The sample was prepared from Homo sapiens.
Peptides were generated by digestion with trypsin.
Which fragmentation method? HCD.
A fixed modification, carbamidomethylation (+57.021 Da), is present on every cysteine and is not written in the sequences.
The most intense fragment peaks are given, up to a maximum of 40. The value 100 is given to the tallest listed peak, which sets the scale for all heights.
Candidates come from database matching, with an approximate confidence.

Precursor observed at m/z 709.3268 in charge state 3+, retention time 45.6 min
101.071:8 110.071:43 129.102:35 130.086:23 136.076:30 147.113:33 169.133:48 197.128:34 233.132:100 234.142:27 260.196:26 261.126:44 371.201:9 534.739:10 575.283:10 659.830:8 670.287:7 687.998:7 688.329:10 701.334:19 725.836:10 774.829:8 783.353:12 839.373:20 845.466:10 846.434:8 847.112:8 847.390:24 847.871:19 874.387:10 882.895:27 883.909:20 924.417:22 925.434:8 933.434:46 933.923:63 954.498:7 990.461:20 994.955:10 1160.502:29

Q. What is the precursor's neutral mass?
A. The value is 2124.959 Da, the product of (m/z − 1.00728) and 3.

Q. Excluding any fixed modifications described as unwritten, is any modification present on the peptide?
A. Yes; oxidation on M1.

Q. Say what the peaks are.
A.
233.132: a2
933.434: y16^2
261.126: b2
110.071: imm. H
129.102: y1-18
197.128: b2-64
147.113: y1
136.076: imm. Y
234.142: y2
882.895: y15^2
847.390: y14^2
130.086: y1-17
924.417: y16-18^2
783.353: y13^2
725.836: y12^2
874.387: y15-17^2
371.201: y3
774.829: y13-17^2
101.071: imm. Q
954.498: y8

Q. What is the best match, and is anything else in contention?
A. M[Oxidation]LTAQDMSYDEARNLHSK (confidence 99%)

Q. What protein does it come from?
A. Spectrin beta chain, non-erythrocytic 1 (SPTBN1, Q01082), residues 1295 to 1312.